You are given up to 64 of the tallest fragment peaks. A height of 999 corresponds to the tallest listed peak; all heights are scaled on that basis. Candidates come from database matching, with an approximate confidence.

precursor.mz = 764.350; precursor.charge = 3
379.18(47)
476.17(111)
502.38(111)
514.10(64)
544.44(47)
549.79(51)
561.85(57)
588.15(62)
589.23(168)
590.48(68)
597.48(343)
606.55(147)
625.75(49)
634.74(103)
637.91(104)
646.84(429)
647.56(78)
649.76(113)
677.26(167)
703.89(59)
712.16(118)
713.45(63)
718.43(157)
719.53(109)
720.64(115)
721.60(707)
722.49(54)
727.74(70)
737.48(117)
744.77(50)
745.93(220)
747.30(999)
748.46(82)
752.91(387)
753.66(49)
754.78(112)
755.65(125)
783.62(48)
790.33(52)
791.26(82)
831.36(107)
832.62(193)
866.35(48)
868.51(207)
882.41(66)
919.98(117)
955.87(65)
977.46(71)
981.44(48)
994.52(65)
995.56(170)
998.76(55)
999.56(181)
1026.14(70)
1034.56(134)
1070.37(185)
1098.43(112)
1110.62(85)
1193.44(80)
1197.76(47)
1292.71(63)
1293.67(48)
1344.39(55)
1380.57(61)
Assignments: 868.51 y8, 1098.43 y10 +VM, 549.79 y10++, 649.76 y12++ +QA, 713.45 y13++ +Q, 866.35 b7, 994.52 b8 +Q, 1193.44 b10 +QA, 597.48 b10++, 1292.71 b11 +V, 646.84 b11++, 712.16 b12++ +M, 1034.56 b18++, 1070.37 b19++ +A, 981.44 y9-H2O, 637.91 b11-H2O++, 752.91 y7 or b6, 999.56 y9 or y18-H2O++, 1293.67 b11 isotope
Interpretation: QFYDQALQQAVMDDDANNAK(+6)
Est. probability: 90%
Competing matches: n/a
Formula: C90[13C]6H145N27O36S | Theoretical neutral mass: 2290.0268 Da | Bond coverage: 7 of 19 | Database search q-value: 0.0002 | Organism: Mus musculus | Measured neutral mass: 2290.028 Da

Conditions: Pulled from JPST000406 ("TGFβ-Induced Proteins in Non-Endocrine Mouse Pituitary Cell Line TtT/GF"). Source species: Mus musculus. Recorded for this sample: strain: TtT/GF; material: cultured cells; silac mix: vehicle (light) and TGFβ (heavy); fraction: fraction 1. The peptides come from proteins digested with trypsin. Run on LTQ Orbitrap. Fragments were measured at unit resolution, so match them within 0.5 m/z.